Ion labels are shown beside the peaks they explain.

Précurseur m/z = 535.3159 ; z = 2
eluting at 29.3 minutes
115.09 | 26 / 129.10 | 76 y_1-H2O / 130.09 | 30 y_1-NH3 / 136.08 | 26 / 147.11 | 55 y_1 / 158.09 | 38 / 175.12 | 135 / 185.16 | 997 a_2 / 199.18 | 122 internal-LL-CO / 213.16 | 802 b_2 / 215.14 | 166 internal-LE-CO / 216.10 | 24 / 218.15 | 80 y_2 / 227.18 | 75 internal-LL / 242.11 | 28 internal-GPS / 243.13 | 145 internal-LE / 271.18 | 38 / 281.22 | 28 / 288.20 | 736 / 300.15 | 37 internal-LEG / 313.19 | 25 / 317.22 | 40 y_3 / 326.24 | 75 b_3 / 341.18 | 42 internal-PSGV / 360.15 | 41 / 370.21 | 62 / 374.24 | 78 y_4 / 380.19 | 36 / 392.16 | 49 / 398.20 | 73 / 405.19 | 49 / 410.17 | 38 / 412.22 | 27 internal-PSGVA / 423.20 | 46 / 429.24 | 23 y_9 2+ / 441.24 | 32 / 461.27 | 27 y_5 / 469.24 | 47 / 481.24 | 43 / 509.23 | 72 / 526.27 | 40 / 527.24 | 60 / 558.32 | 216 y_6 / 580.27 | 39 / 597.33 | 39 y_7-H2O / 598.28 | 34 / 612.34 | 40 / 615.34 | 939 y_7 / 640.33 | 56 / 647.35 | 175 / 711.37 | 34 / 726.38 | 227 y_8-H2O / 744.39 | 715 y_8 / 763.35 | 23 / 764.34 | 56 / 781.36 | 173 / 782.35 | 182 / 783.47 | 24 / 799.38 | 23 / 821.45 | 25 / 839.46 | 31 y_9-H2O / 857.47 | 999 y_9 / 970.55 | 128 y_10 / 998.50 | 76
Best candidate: VLLEGPSGVAK [99%]
Modifications: none | Formula: C48H84N12O15 | Monoisotopic mass: 1068.6179 Da | Error: -0.6 ppm | Bonds covered: 10 of 10 | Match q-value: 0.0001 | From protein: Isoform 3 of Aspartyl/asparaginyl beta-hydroxylase (ASPH, Q12797-3) | Protein positions: 91-101

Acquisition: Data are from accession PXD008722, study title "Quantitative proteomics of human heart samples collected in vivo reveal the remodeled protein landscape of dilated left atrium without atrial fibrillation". The sample analysed here came from Homo sapiens. Conditions of this sample: material: right atrium biopsy; clinical group: mitral valve regurgitation; fraction: 12. Proteins were cut into peptides with trypsin. MS2 spectra: HCD, acquired on Q Exactive.